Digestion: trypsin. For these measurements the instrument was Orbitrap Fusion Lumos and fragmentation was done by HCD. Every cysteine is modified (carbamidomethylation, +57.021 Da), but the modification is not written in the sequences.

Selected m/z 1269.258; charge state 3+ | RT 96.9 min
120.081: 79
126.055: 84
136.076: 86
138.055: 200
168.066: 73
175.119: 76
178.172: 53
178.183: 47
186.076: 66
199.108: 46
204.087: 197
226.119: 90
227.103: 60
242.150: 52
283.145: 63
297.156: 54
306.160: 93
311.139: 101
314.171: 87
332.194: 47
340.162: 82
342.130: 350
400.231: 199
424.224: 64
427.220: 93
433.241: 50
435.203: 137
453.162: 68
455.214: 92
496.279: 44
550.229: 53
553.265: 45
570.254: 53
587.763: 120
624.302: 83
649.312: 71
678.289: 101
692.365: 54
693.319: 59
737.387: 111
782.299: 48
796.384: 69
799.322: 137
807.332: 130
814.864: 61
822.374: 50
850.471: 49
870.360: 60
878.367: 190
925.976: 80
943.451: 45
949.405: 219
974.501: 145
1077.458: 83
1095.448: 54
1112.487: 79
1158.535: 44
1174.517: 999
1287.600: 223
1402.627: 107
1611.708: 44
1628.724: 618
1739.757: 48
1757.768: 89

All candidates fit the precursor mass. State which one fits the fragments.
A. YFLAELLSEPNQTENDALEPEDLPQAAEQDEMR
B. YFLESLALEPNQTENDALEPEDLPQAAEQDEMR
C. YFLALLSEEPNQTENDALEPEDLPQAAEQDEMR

Candidate A, YFLAELLSEPNQTENDALEPEDLPQAAEQDEMR. The number of matched b and y ions is 21 for A, 19 for B and 18 for C.

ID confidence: 98%
Peak annotations:
m/z 120.08: imm(F)
m/z 136.08: imm(Y)
m/z 175.12: y1
m/z 199.11: int EP-CO
m/z 226.12: int PQ
m/z 227.10: int EP
m/z 283.15: a2
m/z 297.16: int PQA
m/z 306.16: y2
m/z 311.14: b2
m/z 314.17: int LAE
m/z 340.16: int PNQ
m/z 342.13: int PED
m/z 424.22: b3
m/z 427.22: int LSEP
m/z 435.20: y3
m/z 455.21: int PEDL
m/z 550.23: y4
m/z 570.25: int PNQTE
m/z 587.76: y10 2+
m/z 624.30: b5
m/z 678.29: y5
m/z 737.39: b6
m/z 807.33: y6
m/z 814.86: y14 2+
m/z 850.47: b7
m/z 878.37: y7
m/z 949.41: y8
m/z 1077.46: y9
m/z 1174.52: y10
m/z 1287.60: y11
m/z 1402.63: y12
m/z 1611.71: y14-NH3
m/z 1628.72: y14
m/z 1739.76: y15-H2O
m/z 1757.77: y15